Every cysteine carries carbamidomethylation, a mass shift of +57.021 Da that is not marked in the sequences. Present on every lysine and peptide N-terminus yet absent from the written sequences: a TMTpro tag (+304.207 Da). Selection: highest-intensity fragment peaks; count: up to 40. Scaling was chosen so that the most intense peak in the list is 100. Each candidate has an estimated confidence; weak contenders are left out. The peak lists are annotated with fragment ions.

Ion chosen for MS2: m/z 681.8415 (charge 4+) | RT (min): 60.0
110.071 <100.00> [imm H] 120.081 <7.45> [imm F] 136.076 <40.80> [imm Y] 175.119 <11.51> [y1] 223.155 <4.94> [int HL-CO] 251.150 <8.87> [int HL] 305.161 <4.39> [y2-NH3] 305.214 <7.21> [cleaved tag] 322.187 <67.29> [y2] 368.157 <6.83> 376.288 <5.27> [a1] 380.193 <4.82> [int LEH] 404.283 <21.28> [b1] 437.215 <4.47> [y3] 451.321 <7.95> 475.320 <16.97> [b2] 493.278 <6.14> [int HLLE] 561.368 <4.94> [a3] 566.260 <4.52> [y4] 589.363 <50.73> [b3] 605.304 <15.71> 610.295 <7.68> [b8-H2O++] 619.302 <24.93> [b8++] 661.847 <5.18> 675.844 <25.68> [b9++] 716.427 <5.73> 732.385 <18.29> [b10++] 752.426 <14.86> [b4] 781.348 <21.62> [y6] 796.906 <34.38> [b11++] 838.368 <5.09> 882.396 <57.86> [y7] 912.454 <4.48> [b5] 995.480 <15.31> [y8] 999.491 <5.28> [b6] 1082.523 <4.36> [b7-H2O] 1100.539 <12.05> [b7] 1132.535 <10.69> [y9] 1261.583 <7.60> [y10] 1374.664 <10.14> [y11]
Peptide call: VANYCSTHLLEHITTNEDFR (very strong)
Formula: C112[13C]7H183N31[15N]2O38S
Theoretical neutral mass: 2723.3298 Da
Mass error: +2.6 ppm
Bonds covered: 18 of 19
Observed mass: 2723.337 Da

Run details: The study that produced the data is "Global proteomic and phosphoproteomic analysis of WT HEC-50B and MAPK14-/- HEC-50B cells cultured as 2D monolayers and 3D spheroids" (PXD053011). The sample is from Homo sapiens. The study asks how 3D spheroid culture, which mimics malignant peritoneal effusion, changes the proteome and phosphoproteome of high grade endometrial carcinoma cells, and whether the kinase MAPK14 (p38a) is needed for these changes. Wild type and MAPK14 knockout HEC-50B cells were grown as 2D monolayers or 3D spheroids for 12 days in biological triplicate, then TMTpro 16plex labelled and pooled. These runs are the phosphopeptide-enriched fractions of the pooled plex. Sample details: strain: HEC-50B; material: cells; time: 12 days culture; extract: phosphopeptides (Fe-NTA enrichment); mixed conditions: wild type and MAPK14 knockout, 2D monolayer and 3D spheroid; fraction: 2. Digestion of the proteins employed trypsin. For these measurements the instrument was Orbitrap Exploris 480 and fragmentation was done by HCD.